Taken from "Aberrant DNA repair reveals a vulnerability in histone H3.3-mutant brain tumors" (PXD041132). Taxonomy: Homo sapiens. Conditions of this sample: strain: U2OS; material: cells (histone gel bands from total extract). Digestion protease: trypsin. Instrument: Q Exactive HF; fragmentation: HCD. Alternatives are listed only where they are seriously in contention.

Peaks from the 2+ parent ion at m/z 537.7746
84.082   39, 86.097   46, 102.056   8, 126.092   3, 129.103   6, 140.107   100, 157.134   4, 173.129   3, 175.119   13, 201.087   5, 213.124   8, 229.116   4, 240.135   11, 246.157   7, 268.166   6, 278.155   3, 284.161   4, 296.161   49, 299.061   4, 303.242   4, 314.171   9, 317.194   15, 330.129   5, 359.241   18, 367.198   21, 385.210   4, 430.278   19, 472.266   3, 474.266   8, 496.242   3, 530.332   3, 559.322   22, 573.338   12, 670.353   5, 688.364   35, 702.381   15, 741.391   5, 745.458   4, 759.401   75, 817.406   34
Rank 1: GSIDEVDK(prop)R (confidence 0.90)
Mods: propionylation on K8 | Elemental formula: C44H75N13O18 | Calculated mass: 1073.5353 Da | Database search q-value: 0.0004 | Source protein: 26S proteasome non-ATPase regulatory subunit 13 (PSMD13, Q9UNM6) | Species: Homo sapiens | Observed mass: 1073.535 Da
Explained peaks: 175.119 y1; 359.241 y2; 474.266 y3; 573.338 y4; 702.381 y5; 817.406 y6; 240.135 b3-H2O; 86.097 Imm-L/I; 102.056 Imm-E